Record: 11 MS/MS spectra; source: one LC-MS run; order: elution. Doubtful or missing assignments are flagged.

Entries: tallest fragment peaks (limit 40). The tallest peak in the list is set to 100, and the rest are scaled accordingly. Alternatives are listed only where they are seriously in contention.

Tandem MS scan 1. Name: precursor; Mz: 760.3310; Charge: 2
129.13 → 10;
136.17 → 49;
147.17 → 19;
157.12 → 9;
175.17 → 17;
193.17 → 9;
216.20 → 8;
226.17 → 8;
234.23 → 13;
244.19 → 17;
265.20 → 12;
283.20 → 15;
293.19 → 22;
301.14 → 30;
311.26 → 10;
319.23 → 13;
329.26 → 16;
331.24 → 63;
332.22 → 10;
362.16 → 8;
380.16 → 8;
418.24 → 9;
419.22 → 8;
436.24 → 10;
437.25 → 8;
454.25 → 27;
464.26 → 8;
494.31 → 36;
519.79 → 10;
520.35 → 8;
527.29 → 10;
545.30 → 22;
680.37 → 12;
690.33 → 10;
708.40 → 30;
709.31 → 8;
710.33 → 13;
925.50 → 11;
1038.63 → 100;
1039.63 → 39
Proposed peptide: none found

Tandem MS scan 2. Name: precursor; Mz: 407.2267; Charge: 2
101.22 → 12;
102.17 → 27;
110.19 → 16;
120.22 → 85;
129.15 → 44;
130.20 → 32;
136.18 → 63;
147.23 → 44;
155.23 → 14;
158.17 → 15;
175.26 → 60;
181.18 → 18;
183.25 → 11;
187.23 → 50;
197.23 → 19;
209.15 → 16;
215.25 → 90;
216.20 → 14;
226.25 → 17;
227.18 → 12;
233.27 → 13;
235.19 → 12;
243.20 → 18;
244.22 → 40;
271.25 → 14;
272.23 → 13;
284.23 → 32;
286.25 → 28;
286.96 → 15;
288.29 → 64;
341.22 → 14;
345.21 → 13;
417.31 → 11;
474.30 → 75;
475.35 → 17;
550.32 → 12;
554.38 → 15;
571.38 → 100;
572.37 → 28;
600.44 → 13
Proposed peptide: LEPGEIR (prob. 0.90)
Elemental formula: C35H60N10O12; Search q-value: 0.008; Residues whose order the peaks leave open: L1-E2
What each peak is: 158.17 [y_1-NH3] | 175.26 [y_1] | 215.25 [a_2] | 243.20 [b_2] | 271.25 [y_2-NH3] | 286.25 [y_5^2+] | 288.29 [y_2] | 417.31 [y_3] | 474.30 [y_4] | 475.35 [y_4 isotope] | 554.38 [y_5-NH3] | 571.38 [y_5] | 572.37 [y_5 isotope]

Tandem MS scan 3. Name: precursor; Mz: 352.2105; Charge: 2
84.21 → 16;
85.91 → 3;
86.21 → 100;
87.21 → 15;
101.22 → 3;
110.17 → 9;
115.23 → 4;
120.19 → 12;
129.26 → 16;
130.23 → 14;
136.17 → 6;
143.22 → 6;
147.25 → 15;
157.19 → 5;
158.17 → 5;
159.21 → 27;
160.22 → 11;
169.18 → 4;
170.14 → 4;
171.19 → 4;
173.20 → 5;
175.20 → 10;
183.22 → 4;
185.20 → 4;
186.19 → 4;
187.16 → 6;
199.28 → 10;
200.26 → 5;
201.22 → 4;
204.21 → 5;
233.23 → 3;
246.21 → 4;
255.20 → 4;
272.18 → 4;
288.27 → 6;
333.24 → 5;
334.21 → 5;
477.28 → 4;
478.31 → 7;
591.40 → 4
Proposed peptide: unidentified

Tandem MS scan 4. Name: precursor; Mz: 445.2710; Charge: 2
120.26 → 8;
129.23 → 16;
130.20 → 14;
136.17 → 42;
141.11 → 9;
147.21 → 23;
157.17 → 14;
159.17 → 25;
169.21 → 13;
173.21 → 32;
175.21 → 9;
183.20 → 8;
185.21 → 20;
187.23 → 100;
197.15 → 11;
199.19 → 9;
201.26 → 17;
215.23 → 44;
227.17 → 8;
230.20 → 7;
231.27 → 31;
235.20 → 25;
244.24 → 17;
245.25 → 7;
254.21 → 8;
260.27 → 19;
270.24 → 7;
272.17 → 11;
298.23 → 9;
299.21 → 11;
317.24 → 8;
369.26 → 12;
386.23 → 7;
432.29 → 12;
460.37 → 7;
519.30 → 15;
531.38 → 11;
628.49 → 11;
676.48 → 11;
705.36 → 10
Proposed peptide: LSSAASILK (prob. 0.75)
What each peak is: 129.23 [y_1-H2O] | 147.21 [y_1] | 173.21 [a_2] | 183.20 [b_2-H2O] | 201.26 [b_2] | 260.27 [y_2 or a_3] | 270.24 [b_3-H2O] | 460.37 [y_4] | 531.38 [y_5]

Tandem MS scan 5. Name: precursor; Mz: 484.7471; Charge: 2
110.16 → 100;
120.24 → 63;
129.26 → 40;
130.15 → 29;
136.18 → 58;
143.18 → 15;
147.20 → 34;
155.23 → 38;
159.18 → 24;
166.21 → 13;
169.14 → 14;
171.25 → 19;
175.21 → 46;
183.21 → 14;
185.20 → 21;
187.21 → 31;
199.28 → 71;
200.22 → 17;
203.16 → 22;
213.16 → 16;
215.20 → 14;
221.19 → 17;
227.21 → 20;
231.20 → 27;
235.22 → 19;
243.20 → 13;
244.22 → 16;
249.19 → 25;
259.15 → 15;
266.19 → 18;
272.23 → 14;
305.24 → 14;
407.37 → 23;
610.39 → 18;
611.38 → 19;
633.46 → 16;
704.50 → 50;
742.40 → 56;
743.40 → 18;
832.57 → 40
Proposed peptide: unidentified

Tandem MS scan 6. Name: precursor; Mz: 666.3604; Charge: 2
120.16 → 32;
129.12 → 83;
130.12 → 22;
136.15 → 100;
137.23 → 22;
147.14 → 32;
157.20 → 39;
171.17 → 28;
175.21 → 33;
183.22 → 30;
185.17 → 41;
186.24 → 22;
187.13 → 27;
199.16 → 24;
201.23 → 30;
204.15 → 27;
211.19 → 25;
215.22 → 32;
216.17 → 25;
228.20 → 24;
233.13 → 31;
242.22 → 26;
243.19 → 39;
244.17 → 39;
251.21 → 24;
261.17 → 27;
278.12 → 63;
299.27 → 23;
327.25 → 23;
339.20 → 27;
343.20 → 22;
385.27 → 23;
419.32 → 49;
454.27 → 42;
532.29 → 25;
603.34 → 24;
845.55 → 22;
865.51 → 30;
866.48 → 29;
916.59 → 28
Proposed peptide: GVSTAAELAISQGK (prob. 0.99)
Elemental formula: C56H98N16O21; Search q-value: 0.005; Residues whose order the peaks leave open: G1-V2, T4-A5, E7-L8, S11-Q12
What each peak is: 129.12 [a_2] | 147.14 [y_1] | 157.20 [b_2] | 187.13 [y_2-NH3] | 204.15 [y_2] | 244.17 [b_3] | 327.25 [b_4-H2O] | 419.32 [y_4] | 532.29 [y_5] | 603.34 [y_6] | 845.55 [y_8] | 916.59 [y_9]

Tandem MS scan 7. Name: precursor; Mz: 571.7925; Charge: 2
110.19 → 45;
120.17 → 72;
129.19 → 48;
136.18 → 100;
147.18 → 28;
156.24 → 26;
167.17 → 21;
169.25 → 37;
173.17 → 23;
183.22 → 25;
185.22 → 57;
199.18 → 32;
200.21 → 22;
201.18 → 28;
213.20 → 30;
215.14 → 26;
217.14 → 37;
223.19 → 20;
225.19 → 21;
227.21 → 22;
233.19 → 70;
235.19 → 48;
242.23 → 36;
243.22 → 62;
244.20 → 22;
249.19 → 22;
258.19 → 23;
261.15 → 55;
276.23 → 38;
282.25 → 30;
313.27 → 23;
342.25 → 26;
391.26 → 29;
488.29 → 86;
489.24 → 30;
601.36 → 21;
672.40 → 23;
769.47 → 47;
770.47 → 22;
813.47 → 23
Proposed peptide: EMIPALPDEK (prob. 0.99)
Elemental formula: C50H83N11O17S; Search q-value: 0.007; Residues whose order the peaks leave open: E1-M2
What each peak is: 129.19 [y_1-H2O] | 147.18 [y_1] | 233.19 [a_2] | 243.22 [b_2-H2O] | 258.19 [y_2-H2O] | 261.15 [b_2] | 276.23 [y_2] | 391.26 [y_3] | 488.29 [y_4] | 489.24 [y_4 isotope] | 601.36 [y_5] | 672.40 [y_6] | 769.47 [y_7] | 770.47 [y_7 isotope]

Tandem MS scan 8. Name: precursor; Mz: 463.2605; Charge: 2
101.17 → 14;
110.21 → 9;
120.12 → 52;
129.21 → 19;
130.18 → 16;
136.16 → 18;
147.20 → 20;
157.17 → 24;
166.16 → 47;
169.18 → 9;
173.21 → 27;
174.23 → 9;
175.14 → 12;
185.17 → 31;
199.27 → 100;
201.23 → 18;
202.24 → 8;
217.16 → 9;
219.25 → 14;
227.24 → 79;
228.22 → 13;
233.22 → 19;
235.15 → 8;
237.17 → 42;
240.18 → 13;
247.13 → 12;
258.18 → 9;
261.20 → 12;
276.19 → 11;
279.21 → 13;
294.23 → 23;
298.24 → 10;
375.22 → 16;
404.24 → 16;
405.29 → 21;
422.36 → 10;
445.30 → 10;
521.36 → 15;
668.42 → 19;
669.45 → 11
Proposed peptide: GSIFVQFK (prob. 0.90)
Elemental formula: C45H68N10O11; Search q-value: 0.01; Residues whose order the peaks leave open: G1-I3
What each peak is: 120.12 [Imm-F] | 129.21 [y_1-H2O] | 147.20 [y_1] | 240.18 [b_3-H2O] | 258.18 [b_3] | 261.20 [y_4^2+] | 276.19 [y_2-H2O] | 294.23 [y_2] | 404.24 [y_3-H2O] | 405.29 [b_4] | 422.36 [y_3] | 521.36 [y_4] | 668.42 [y_5] | 669.45 [y_5 isotope]

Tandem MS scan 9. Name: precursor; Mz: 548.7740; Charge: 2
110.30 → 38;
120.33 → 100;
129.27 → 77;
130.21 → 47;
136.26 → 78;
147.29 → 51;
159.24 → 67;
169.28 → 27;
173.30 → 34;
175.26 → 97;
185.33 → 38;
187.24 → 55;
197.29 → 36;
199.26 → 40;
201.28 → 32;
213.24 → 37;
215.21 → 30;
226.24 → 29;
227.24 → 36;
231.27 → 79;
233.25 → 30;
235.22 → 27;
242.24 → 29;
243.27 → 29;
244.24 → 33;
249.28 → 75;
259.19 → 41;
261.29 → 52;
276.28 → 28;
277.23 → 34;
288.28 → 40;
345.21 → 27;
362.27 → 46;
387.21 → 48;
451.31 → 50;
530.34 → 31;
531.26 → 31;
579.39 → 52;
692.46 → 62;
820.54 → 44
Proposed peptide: EFQLQFER (prob. 0.85)
Elemental formula: C50H73N13O15; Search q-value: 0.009; Residues whose order the peaks leave open: E1-F2, F6-E7
What each peak is: 175.26 [y_1] | 249.28 [a_2] | 259.19 [b_2-H2O] | 277.23 [b_2] | 387.21 [b_3-H2O] | 451.31 [y_3] | 579.39 [y_4] | 692.46 [y_5] | 820.54 [y_6]

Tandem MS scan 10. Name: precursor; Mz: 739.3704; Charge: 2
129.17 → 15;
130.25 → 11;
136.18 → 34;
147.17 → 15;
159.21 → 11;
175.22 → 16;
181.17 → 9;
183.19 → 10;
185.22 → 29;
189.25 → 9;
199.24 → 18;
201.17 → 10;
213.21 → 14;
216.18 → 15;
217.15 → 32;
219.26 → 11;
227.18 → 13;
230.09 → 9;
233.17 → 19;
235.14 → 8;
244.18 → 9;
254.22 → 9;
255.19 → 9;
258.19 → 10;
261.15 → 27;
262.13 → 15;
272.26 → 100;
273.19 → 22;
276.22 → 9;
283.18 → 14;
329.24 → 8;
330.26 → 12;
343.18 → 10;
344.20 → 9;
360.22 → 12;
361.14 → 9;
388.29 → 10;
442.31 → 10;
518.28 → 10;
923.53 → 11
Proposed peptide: IVDNIMIYEDPR (prob. 0.80)
What each peak is: 136.18 [Imm-Y] | 175.22 [y_1] | 185.22 [a_2] | 213.21 [b_2] | 254.22 [y_2-H2O] | 272.26 [y_2] | 442.31 [b_4] | 923.53 [y_7]

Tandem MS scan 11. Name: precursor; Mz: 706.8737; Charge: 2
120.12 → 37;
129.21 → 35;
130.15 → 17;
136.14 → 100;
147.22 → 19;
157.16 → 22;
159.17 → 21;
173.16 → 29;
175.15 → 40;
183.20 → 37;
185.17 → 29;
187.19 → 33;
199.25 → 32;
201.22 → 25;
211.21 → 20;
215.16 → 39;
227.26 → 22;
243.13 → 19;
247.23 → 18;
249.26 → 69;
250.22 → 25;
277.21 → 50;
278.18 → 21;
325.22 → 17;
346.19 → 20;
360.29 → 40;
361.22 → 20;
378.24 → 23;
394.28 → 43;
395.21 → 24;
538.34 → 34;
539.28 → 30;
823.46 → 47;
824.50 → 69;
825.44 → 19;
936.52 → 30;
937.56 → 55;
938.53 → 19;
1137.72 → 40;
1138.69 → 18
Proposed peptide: IYTVLGIDYAER (prob. 0.95)
Elemental formula: C65H101N15O20; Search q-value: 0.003; Residues whose order the peaks leave open: I1-Y2, G6-D8, Y9-E11
What each peak is: 136.14 [Imm-Y] | 157.16 [y_1-H2O] | 175.15 [y_1] | 249.26 [a_2] | 277.21 [b_2] | 360.29 [b_3-H2O] | 378.24 [b_3] | 538.34 [y_4] | 823.46 [y_7] | 936.52 [y_8]

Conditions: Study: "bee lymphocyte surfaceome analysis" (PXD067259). Organism: Apis mellifera. Hemolymph hemocytes pelleted, washed with EDTA-DPBS or EDTA-ABC, cell-surface shaving with trypsin 1 h at 37°C, supernatant further digested 16 h, Omix tip cleanup; nano LC (uPAC column) on Orbitrap Exploris 240, 60 min DDA shotgun. Conditions of this sample: material: hemocytes; extract: cell-surface tryptic shaving peptides. The protease used was trypsin. Mass spectrometer Orbitrap Exploris 240, fragmentation HCD. Fragment m/z values are accurate only to about 0.5.